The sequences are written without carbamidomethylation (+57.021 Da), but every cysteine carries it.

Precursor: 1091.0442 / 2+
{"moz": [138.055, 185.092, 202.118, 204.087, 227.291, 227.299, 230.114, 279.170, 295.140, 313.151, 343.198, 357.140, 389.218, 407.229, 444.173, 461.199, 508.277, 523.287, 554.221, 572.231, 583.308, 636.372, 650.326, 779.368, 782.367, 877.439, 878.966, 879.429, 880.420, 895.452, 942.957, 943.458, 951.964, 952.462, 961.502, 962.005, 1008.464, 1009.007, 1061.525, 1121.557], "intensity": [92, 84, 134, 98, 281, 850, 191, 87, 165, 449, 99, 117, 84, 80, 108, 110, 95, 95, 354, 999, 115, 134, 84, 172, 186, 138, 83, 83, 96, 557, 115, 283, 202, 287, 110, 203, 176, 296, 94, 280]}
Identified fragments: 279.170 y2 +LF; 407.229 y3 +Q; 508.277 y4 +T; 1061.525 y9; 961.502 y17^2; 357.140 b4; 444.173 b5 +S; 572.231 b6 +Q; 782.367 b8 +PL; 895.452 b9 +L; 951.964 b18^2; 389.218 y3-H2O; 554.221 b6-H2O; 877.439 b9-H2O; 879.429 b17-NH3^2; 942.957 b18-H2O^2; 943.458 b18-NH3^2; 185.092 internal PS; 202.118 internal TQ-CO; 230.114 internal TQ; 295.140 internal PSQ-H2O; 313.151 internal PSQ; 343.198 internal TQL; 523.287 internal PSQPL; 636.372 internal PSQPLL; 650.326 internal PQHSSL; 952.462 b18^2 M+1; 962.005 y17^2 M+1
Sequence: SGDPSQPLLPQHSSLETQLF
Posterior probability: 99%
Runners-up: none close
PTMs: none; Elemental formula: C96H149N25O33; Precursor error: -0.5 ppm; Bond coverage: 10 of 19; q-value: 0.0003; Source protein: Band 3 anion transport protein (SLC4A1, P02730); Species: Homo sapiens; Specificity: one end was not made by the enzyme; Residues the ladder does not order: S1-D3, P7-L8, P10-Q11, H12-E16, L19-F20

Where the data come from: The sample was prepared from Homo sapiens. The proteins had been digested by trypsin. Instrument and fragmentation method: Orbitrap Exploris 480, HCD.